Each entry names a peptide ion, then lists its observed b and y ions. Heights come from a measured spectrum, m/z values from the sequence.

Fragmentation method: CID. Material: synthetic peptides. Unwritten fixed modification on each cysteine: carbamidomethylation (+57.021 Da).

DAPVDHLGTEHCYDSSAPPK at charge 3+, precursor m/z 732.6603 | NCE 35
244.1656	7	y2
341.2183	36	y3
383.1925	7	b4
581.2533	36	y10²⁺
586.3195	50	y6
635.2784	14	b6
645.7746	7	y11²⁺
666.7855	21	b12²⁺
696.2985	29	y12²⁺
701.3464	29	y7
724.8091	71	y13²⁺
748.3624	14	b7
781.3512	29	y14²⁺
805.3839	14	b8
849.8807	36	y15²⁺
864.4098	21	y8
906.4316	7	b9
907.3941	64	y16²⁺
928.3812	29	b17²⁺
956.9283	36	y17²⁺
1005.4547	100	y18²⁺
1024.4404	21	y9
1025.4340	21	b19²⁺
1035.4741	14	b10

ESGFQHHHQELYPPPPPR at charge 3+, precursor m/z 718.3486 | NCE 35
233.6423	1	y4²⁺
282.1686	4	y5²⁺
330.6950	28	y6²⁺
369.2245	3	y3
412.2267	1	y7²⁺
466.2773	10	y4
544.7365	4	b9²⁺
563.3300	21	y5
609.2578	6	b10²⁺
660.3828	100	y6
665.8488	36	y11²⁺
686.2892	2	b6
734.3782	5	y12²⁺
747.3315	88	b12²⁺
795.8578	11	b13²⁺
802.9077	2	y13²⁺
823.3482	17	b7
844.3842	1	b14²⁺
936.5302	4	y8
960.4071	2	b8
1065.5728	2	y9
1493.6556	10	b12

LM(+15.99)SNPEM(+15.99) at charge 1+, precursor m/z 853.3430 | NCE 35
261.1267	1	b2
295.0958	2	y2
392.1486	100	y3
462.2017	15	b4
506.1915	9	y4
559.2545	2	b5
593.2236	17	y5
688.2971	35	b6
740.2590	2	y6